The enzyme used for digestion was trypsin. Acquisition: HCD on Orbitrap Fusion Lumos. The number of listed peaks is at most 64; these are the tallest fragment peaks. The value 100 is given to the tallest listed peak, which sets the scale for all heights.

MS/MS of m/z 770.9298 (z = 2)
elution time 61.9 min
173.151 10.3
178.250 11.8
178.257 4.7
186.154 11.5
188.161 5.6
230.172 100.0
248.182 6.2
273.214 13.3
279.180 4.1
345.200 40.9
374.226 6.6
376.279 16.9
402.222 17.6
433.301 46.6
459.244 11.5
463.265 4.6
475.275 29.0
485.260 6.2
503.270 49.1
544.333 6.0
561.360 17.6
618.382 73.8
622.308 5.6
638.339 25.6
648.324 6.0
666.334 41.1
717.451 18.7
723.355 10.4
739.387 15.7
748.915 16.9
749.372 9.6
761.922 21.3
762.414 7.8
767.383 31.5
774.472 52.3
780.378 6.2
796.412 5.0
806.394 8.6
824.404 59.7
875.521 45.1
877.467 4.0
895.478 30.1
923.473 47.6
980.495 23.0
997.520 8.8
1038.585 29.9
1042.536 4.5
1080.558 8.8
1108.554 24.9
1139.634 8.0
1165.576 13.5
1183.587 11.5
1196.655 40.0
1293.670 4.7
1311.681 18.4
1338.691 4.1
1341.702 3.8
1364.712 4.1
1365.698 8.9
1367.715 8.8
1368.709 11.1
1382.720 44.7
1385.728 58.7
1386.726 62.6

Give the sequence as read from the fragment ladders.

Neutral mass 1539.845 Da (precursor m/z 770.9298, 2+).

For the y series, read from the C-terminus and start from water plus a proton (19.018):
y1 376.279: +357.261 = K(+229.16)
y2 433.301: +57.022 = G
y3 561.360: +128.059 = Q
y4 618.382: +57.022 = G
y5 717.451: +99.069 = V
y6 774.472: +57.021 = G
y7 875.521: +101.049 = T
y8 1038.585: +163.064 = Y
y9 1139.634: +101.049 = T
y10 1196.655: +57.021 = G
From the last y ion up to MH+: 344.20 = D with the terminal +229.16

b fragments, read from the N-terminus, starting with one proton (1.007):
b1 345.200: +344.193 = D with the terminal +229.16
b2 402.222: +57.022 = G
b3 503.270: +101.048 = T
b4 666.334: +163.064 = Y
b5 767.383: +101.049 = T
b6 824.404: +57.021 = G
b7 923.473: +99.069 = V
b8 980.495: +57.022 = G
b9 1108.554: +128.059 = Q
b10 1165.576: +57.022 = G
Step from the last b ion to MH+ less water: 357.27 = K(+229.16)

So the match is [TMT6plex]-DGTYTGVGQGK[TMT6plex], and its mass works out to 1539.830 Da.

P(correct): 0.99
What each peak is: tag ion 230.17, y4 618.38, b6 824.40, y6 774.47, b3 503.27, b7 923.47, y2 433.30, y7 875.52, b4 666.33, b1 345.20, y10 1196.66, b5 767.38, a7 895.48, y8 1038.59, a3 475.28, a4 638.34, b9 1108.55, b8 980.50, p-H2O(2+) 761.92, y5 717.45, y3 561.36, b2 402.22, y1 376.28, a5 739.39, b10 1165.58, b5-H2O 749.37, a9 1080.56, b6-H2O 806.39, y9 1139.63, p-NH3(2+) 762.41, a2 374.23, b3-H2O 485.26, b4-H2O 648.32, y3-NH3 544.33, a6 796.41